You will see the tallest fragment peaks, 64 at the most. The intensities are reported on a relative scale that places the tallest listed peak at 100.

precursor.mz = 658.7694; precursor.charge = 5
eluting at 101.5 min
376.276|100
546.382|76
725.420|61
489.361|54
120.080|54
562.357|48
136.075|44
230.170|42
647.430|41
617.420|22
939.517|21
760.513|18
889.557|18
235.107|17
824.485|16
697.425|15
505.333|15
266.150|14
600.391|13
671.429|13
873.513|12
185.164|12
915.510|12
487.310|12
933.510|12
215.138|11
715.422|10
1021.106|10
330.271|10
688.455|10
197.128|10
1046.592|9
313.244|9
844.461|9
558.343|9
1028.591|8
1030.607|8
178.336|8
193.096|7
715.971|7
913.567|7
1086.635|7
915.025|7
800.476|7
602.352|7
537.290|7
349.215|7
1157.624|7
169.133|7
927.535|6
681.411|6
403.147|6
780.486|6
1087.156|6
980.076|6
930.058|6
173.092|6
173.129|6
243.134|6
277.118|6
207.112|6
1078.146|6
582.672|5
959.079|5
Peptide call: K[+229.1629]FGYVDFESAEDLEK[+229.1629]ALELTGLK[+229.1629], 98%
Modified residues: a TMT 6/10/11-plex tag on K1, a TMT 6/10/11-plex tag on K15 and a TMT 6/10/11-plex tag on K23
Monoisotopic mass: 3288.8102 Da
Share of listed intensity explained: 71%
Cleavages seen: 14 of 22
Species: Homo sapiens
Precursor neutral mass: 3288.811 Da
Order not fixed by the main ion series: K1-F2, F7-A10, E11-L13, K15-L17
Annotation:
376.276 → y1
489.361 → y2
546.382 → y3
647.430 → y4
760.513 → y5
889.557 → y6
715.971 → y9(2+)
780.486 → y10(2+)
959.079 → y13(2+)
505.333 → b2
562.357 → b3
725.420 → b4
824.485 → b5
939.517 → b6
330.271 → a1
697.425 → a4
197.128 → int(LT-H2O)
215.138 → int(LT)
243.134 → int(LE)
277.118 → int(FE)
403.147 → int(SAED)
487.310 → int(EK[+229.1629])
558.343 → int(EK[+229.1629]A)
600.391 → int(LEK[+229.1629])
671.429 → int(LEK[+229.1629]A)
715.422 → int(DLEK[+229.1629])
120.080 → imm F
136.075 → imm Y
230.170 → whole tag

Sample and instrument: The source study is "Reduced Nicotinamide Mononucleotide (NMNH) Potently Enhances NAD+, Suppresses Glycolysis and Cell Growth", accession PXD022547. Sample from Homo sapiens. Sample details: material: cultured cells. The peptides come from proteins digested with trypsin. These are HCD spectra acquired on Orbitrap Fusion Lumos.